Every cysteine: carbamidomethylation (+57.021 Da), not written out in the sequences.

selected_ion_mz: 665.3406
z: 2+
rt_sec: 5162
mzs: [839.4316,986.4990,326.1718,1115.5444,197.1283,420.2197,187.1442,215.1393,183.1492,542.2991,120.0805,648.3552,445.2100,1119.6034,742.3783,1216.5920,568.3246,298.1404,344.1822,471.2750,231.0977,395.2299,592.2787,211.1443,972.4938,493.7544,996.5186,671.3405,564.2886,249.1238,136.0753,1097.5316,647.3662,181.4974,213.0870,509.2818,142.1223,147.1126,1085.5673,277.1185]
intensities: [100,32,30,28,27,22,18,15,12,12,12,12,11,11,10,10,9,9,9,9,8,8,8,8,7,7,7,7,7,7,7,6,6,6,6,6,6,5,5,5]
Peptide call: LTEFPAEFFTK (prob. 0.99)
Molecular formula: C65H92N12O18 | Calculated mass: 1328.6653 Da | Error: +1.0 ppm | From protein: Trypsin domain-containing protein (TGME49_262920, S8F4S0)
Fragment annotation:
120.0805  F immonium
147.1126  y1
187.1442  a2
197.1283  b2-H2O
213.0870  int TE-H2O
215.1393  b2
231.0977  int TE
249.1238  int FT
277.1185  int EF
298.1404  int PAE
326.1718  b3-H2O
344.1822  b3
395.2299  y3
420.2197  y7²⁺
445.2100  int EFPA
493.7544  y8²⁺
542.2991  y4
592.2787  int PAEFF
671.3405  y5
742.3783  y6
839.4316  y7
986.4990  y8
1097.5316  y9-H2O
1115.5444  y9
1216.5920  y10

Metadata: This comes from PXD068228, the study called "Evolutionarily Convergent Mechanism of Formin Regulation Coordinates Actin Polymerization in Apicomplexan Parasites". Taxonomy: Toxoplasma gondii ME49. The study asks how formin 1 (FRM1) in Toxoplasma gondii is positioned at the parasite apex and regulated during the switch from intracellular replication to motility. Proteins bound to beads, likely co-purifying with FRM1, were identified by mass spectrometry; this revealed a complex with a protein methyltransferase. Sample details: strain: ME49; extract: in-gel tryptic digest. Proteins were proteolysed with trypsin. The instrument used was Orbitrap Eclipse.